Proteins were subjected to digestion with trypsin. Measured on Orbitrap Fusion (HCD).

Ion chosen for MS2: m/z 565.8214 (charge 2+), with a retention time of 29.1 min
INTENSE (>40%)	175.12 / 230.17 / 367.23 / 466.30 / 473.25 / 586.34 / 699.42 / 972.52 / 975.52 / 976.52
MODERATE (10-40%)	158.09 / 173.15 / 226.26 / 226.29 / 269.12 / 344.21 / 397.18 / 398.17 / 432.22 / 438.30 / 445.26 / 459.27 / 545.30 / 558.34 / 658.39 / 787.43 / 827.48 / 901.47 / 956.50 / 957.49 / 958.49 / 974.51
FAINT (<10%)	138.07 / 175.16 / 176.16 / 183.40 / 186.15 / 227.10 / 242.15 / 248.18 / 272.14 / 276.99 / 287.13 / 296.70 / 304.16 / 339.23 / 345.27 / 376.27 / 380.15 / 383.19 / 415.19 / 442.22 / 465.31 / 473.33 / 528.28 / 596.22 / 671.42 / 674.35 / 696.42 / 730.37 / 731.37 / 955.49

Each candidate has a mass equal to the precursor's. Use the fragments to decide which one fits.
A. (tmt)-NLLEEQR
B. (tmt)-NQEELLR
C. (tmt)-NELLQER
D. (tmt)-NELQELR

(tmt)-NELLQER, choice C. Ion matches (b and y): 6 for A, 4 for B, 11 for C and 7 for D.

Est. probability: 0.99
Peak annotations: 175.12 is y1; 586.34 is b3; 473.25 is b2; 230.17 is cleaved tag; 699.42 is b4; 158.09 is y1-NH3; 658.39 is y5; 827.48 is b5; 344.21 is b1; 545.30 is y4; 787.43 is y6; 432.22 is y3; 445.26 is a2; 558.34 is a3; 415.19 is y3-NH3; 287.13 is y2-NH3; 304.16 is y2; 528.28 is y4-NH3